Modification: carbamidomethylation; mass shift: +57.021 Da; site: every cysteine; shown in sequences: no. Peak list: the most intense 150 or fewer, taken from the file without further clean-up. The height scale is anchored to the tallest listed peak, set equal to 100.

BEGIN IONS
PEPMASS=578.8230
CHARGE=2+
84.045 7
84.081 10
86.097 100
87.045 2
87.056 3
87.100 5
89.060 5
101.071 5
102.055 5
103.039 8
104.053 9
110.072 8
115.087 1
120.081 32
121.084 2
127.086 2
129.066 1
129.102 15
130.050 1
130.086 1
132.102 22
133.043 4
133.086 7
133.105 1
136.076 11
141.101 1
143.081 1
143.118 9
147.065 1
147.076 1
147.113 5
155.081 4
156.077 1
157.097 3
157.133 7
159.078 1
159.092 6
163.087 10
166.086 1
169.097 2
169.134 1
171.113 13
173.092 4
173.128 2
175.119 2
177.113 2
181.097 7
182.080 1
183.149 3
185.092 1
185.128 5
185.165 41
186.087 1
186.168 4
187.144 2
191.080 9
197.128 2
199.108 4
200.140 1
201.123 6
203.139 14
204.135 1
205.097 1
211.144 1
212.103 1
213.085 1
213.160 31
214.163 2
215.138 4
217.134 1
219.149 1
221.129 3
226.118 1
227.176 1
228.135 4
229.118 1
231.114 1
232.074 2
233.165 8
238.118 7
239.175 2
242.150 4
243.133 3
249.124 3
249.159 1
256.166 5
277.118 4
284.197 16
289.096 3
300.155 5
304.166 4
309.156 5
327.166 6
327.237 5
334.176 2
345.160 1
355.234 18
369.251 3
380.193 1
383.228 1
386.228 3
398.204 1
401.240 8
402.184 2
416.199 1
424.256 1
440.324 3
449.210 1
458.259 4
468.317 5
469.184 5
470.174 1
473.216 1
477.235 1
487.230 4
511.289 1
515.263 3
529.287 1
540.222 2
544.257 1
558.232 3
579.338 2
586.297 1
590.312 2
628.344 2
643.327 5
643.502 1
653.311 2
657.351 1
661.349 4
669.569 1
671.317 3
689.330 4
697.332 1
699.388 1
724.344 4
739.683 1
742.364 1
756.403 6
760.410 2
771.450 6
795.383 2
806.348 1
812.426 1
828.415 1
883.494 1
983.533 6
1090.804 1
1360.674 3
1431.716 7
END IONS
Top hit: IVAAICAGPTAL (prob. 99%)
Mods: only the fixed ones | Formula: C51H89N13O15S | Error: -0.6 ppm | Share of listed intensity explained: 52% | Backbone bonds with an ion: 9 of 11 | Organism: Nematostella vectensis | Termini: one end was not made by the enzyme | Residues the ladder does not order: I1-V2, P9-T10
Fragment annotation:
immonium L/I 86.097
a2 185.165
b2 213.160
y1 132.102
b4 355.234
b3 284.197
y2 203.139
VA internal 171.113
VA-CO internal 143.118
y4 401.240
PT-H2O internal 181.097
AGPT internal 327.166
b8 756.403
a4 327.237
b5 468.317
AG-CO internal 101.071
immonium L/I 13C 87.100
AAI internal 256.166
y2-H2O 185.128
PT internal 199.108
y5 458.259
VAA internal 242.150
y7 689.330
GP internal 155.081
TA internal 173.092
immonium C(cam) 133.043
a2 13C 186.168
y7-H2O 671.317
a5 440.324
CAG internal 289.096
b2 13C 214.163
b6 628.344
GP-CO internal 127.086
CA internal 232.074
b7 699.388
AIC internal 345.160
y4-H2O 383.228
AG internal 129.066
AAIC internal 416.199
AA internal 143.081
y6-H2O 511.289
AGP internal 226.118
y1 13C 133.105
AA-CO internal 115.087

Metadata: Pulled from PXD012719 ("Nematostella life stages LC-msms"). Species of origin: Nematostella vectensis. The protein sample was treated with trypsin for digestion. Measurements were performed with Q Exactive as the instrument. The peak lists were processed by MaxQuant, which moves fragments of known charge to their 1+ m/z.